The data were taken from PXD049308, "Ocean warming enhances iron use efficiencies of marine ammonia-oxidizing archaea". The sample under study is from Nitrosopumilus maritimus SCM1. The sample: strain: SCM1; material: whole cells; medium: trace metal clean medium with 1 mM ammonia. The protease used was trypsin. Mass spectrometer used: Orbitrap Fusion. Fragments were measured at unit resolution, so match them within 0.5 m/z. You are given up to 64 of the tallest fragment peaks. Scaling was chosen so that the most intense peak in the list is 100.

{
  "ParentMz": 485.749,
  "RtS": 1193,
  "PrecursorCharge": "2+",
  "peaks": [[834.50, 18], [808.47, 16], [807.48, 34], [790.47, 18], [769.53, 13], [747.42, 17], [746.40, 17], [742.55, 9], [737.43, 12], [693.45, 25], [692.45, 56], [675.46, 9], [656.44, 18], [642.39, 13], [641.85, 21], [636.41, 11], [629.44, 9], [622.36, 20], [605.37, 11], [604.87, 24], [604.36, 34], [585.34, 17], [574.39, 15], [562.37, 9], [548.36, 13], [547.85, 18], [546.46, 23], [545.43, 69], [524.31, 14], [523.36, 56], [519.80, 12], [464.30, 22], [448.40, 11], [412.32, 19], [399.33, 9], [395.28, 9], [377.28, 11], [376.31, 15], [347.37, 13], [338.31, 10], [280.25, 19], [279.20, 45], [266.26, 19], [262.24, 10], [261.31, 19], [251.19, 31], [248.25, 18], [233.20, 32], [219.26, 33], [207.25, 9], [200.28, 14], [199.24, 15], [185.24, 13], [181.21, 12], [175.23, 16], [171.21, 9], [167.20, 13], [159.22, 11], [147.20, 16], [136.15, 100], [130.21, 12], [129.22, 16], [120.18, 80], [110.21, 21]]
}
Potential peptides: {"YDFPTVTK": "secure"}
Chemical formula: C46H67N9O14 | Calculated mass: 969.4807 Da | Explained intensity: 41% | Protein match: Threonine synthase (Nmar_1549, A9A4Z1) | Protein positions: 34-41 | Protein's organism: Nitrosopumilus maritimus | Residues whose order the peaks leave open: none
Fragment assignments: 147.20 y1 | 248.25 y2 | 347.37 y3 | 448.40 y4 | 545.43 y5 | 692.45 y6 | 807.48 y7 | 279.20 b2 | 523.36 b4 | 129.22 y1-H2O | 675.46 y6-NH3 | 790.47 y7-NH3 | 251.19 a2 | 120.18 immonium F | 524.31 b4 isotope | 546.46 y5 isotope | 693.45 y6 isotope | 808.47 y7 isotope